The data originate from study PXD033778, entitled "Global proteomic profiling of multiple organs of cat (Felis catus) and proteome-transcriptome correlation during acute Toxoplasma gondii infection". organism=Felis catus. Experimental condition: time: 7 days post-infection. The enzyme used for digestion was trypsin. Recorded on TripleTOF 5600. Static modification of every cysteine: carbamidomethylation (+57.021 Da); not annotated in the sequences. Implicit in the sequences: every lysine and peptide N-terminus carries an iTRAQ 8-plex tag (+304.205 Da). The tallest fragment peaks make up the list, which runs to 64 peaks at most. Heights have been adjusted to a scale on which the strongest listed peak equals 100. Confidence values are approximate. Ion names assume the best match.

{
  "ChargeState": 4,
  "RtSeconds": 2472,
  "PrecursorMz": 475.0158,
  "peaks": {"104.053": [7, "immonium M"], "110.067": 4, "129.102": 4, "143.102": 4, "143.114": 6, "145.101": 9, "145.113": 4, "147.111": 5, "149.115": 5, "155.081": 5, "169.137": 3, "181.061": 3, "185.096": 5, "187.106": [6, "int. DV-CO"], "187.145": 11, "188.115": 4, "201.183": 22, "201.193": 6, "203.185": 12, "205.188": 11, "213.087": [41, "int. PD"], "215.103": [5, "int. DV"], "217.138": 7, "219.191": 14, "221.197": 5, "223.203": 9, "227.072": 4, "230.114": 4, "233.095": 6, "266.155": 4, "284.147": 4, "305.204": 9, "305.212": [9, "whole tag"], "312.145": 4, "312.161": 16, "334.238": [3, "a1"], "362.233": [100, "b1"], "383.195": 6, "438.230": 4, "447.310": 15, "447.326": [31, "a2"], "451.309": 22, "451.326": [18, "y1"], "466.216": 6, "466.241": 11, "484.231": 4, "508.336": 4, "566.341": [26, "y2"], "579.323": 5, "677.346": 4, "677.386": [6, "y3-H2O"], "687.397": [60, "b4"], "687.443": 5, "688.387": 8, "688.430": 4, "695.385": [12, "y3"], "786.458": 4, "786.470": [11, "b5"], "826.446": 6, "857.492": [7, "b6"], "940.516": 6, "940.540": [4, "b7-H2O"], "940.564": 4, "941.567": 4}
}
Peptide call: GLPDVATIMEDK
P(correct): 99%
Modified residues: only the fixed ones
Molecular formula: C69[13C]14H141N19[15N]2O26S
Error: -7.7 ppm
Explained intensity: 51%
Bonds covered: 7 of 11
Protein: Myomesin 3 (MYOM3, A0ABI7YN94)
Taxon: Felis catus
Observed mass: 1896.034 Da
Order not shown by the fragments: L2-D4, T7-M9